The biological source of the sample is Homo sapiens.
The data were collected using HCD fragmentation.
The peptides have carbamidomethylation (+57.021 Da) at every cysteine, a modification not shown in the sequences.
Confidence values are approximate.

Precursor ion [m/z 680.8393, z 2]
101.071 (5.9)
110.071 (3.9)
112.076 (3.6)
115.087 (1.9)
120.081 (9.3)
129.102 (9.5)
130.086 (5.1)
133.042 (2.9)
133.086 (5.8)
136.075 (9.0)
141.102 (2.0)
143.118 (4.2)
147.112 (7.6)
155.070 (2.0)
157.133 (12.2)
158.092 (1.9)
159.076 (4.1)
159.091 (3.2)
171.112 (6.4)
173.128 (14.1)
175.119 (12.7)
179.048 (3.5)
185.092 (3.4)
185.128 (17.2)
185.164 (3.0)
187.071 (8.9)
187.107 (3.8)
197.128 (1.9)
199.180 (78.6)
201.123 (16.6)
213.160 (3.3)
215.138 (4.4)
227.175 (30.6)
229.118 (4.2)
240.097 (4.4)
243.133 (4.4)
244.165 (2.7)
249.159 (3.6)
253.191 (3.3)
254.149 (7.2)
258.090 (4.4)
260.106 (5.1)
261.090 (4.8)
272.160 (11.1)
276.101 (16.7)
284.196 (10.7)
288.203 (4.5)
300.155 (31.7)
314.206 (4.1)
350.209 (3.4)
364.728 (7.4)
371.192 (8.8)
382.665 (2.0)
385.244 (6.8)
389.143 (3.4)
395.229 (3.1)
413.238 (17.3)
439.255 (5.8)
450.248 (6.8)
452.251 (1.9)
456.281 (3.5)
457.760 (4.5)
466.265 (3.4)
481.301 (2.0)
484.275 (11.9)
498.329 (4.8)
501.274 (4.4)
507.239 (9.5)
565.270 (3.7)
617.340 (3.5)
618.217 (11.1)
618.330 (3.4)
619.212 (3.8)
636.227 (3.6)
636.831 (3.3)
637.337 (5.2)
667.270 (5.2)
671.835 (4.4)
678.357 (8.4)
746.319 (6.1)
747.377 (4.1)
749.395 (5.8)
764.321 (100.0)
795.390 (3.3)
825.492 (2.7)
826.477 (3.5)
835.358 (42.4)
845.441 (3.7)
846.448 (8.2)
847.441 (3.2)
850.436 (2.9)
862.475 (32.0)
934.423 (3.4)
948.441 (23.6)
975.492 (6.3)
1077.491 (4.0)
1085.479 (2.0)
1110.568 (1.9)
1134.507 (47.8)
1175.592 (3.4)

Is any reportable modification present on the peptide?
No, nothing to report.

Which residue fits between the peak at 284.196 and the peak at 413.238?
Taking the difference yields 129.042, in agreement with glutamate (E), residue mass 129.043.

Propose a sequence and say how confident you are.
{"LLGELAPCGSTDK": "99%"}

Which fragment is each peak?
y1-H2O: 129.102
y1-NH3: 130.086
imm. C(cam): 133.042
int. LG-CO: 143.118
y1: 147.112
int. LA-CO: 157.133
int. GE-CO: 159.076
int. LG: 171.112
int. LA: 185.128
int. GE: 187.071
a2: 199.180
int. EL-CO: 215.138
b2: 227.175
int. EL: 243.133
int. PC: 258.090
b3: 284.196
int. LGE: 300.155
int. GELA: 371.192
y7++: 382.665
a4: 385.244
b4-H2O: 395.229
b4: 413.238
y5: 507.239
int. PCGSTD: 618.217
y6: 667.270
prec-H2O++: 671.835
y7: 764.321
y8: 835.358
y9: 948.441
y10: 1077.491
y11: 1134.507

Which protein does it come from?
Mucin-2 (MUC2, Q02817), residues 428 to 440.

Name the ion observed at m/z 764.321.
Assignment for m/z 764.321: y7, i.e. the last 7 residues (PCGSTDK), charge 1+.

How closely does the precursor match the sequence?
Compared with the calculated m/z (680.8425), the error amounts to -4.7 ppm.